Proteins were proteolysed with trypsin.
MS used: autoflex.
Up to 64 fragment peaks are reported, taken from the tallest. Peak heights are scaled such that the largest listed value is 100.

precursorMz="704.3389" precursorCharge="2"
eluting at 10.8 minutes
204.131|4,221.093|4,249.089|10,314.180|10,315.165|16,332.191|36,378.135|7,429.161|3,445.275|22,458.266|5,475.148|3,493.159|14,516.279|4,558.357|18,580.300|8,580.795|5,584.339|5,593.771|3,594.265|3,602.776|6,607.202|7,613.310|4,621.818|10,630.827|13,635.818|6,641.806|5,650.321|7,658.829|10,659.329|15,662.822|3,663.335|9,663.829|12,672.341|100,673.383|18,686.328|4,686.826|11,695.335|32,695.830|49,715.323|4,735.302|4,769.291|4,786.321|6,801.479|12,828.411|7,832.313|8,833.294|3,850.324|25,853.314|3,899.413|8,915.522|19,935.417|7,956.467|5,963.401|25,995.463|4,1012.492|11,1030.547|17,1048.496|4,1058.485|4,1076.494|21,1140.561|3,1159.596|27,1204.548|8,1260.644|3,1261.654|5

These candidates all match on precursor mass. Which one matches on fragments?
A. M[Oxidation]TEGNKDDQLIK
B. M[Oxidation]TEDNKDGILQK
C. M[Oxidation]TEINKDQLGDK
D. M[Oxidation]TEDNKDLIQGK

Chosen: D (M[Oxidation]TEDNKDLIQGK). b and y ion matches: 7 for A, 16 for B, 7 for C and 23 for D.

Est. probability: 99%
Peak annotations: 204.131 y2, 332.191 y3, 445.275 y4, 558.357 y5, 673.383 y6, 801.479 y7, 915.522 y8, 458.266 y8^2, 1030.547 y9, 1159.596 y10, 580.300 y10^2, 1260.644 y11, 630.827 y11^2, 249.089 b2, 378.135 b3, 493.159 b4, 607.202 b5, 735.302 b6, 850.324 b7, 963.401 b8, 1076.494 b9, 1204.548 b10, 602.776 b10^2, 314.180 y3-18, 315.165 y3-17, 621.818 y11-18^2, 429.161 b4-64, 475.148 b4-18, 786.321 b7-64, 832.313 b7-18, 833.294 b7-17, 899.413 b8-64, 1012.492 b9-64, 1058.485 b9-18, 593.771 b10-18^2, 594.265 b10-17^2, 221.093 a2, 935.417 a8, 1048.496 a9, 672.341 precursor-64^2, 695.335 precursor-18^2, 695.830 precursor-17^2, 1261.654 y11 iso1